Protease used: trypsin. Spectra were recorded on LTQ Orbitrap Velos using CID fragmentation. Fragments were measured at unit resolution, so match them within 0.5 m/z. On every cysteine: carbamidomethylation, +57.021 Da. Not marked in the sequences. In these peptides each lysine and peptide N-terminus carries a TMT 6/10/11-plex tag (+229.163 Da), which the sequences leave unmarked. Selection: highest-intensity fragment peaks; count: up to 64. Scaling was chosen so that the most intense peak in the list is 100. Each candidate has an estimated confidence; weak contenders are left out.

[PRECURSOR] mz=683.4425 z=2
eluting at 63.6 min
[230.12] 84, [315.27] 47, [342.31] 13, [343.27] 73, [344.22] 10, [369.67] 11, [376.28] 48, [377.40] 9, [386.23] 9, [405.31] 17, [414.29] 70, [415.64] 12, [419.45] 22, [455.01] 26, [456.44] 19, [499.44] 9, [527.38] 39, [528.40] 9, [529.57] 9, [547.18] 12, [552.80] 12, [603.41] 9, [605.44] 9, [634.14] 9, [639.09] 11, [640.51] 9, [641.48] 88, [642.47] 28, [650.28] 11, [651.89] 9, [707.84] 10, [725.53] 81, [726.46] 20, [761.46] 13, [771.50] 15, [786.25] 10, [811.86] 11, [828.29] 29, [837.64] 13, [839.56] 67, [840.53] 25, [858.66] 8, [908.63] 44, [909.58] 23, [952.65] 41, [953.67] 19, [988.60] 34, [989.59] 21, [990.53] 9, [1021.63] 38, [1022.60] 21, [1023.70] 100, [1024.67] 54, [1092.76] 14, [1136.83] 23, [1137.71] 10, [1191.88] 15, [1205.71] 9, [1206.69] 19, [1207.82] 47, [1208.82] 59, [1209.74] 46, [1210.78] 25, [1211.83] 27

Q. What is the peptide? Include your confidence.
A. IAINPVAIAVR
Probability correct: 0.99
Close rivals: none in contention

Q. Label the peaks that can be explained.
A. 725.53 y7, 839.56 y8, 952.65 y9, 1023.70 y10, 343.27 b1, 414.29 b2, 527.38 b3, 641.48 b4, 837.64 b6, 908.63 b7, 1021.63 b8, 1092.76 b9, 1191.88 b10, 315.27 a1, 499.44 a3, 528.40 b3 13C, 642.47 b4 13C, 726.46 y7 13C, 840.53 y8 13C, 909.58 b7 13C, 953.67 y9 13C, 1022.60 b8 13C, 1024.67 y10 13C

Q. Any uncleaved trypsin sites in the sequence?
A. Zero.

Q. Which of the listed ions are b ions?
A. b1, b2, b3, b4, b6, b7, b8, b9 and b10.

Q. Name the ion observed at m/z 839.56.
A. The ion observed at m/z 839.56 is y8. It represents the last 8 residues (NPVAIAVR), charge 1+.

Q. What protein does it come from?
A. B box-type domain-containing protein (PECAL_1P15180, A0A8J2WQT3), residues 1177 to 1187.